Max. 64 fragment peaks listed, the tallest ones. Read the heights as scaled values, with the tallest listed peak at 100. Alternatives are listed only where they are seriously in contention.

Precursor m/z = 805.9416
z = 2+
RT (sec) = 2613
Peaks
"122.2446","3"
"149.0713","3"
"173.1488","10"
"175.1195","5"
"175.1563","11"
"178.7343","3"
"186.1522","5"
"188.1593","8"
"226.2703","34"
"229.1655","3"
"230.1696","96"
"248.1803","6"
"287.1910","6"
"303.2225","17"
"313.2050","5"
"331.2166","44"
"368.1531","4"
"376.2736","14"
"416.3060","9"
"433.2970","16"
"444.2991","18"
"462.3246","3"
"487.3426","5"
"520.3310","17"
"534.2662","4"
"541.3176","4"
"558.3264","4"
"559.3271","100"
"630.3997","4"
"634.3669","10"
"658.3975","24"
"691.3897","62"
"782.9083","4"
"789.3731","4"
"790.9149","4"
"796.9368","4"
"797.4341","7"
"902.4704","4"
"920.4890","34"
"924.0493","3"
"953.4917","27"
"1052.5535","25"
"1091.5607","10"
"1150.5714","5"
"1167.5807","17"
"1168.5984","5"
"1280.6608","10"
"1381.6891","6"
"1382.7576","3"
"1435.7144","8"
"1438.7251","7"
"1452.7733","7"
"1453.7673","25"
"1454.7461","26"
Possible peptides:
#1 (tmt)-TIDVFDGNSGK(tmt)	99%
Modified residues: a TMT 6/10/11-plex tag on the N-terminus and a TMT 6/10/11-plex tag on K11
Monoisotopic mass: 1609.8717 Da
Precursor mass error: -1.9 ppm
Matched intensity: 71%
Cleavages seen: 9 of 10
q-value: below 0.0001
From protein: DNA damage-binding protein 2 (DDB2, Q92466)
Observed mass: 1609.869 Da
Stretches of unproven order: F5-D6
Fragment annotation: 230.17 is tag ion | 303.22 is a_1 | 331.22 is b_1 | 376.27 is y_1 | 416.31 is a_2 | 433.30 is y_2 | 444.30 is b_2 | 520.33 is y_3 | 541.32 is b_3-H2O | 559.33 is b_3 | 630.40 is a_4 | 634.37 is y_4 | 658.40 is b_4 | 691.39 is y_5 | 796.94 is p-H2O++ | 797.43 is p-NH3++ | 902.47 is b_6-H2O | 920.49 is b_6 | 953.49 is y_7 | 1052.55 is y_8 | 1091.56 is b_8 | 1167.58 is y_9 | 1280.66 is y_10

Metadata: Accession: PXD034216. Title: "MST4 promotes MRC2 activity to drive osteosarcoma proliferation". Derived from Homo sapiens. Experimental condition: strain: SaOS-2; material: osteosarcoma cells; tmt mix: MST4 overexpression and empty vector control, three replicates each. Digestion of the proteins employed trypsin. Data were collected with HCD fragmentation on Orbitrap Fusion.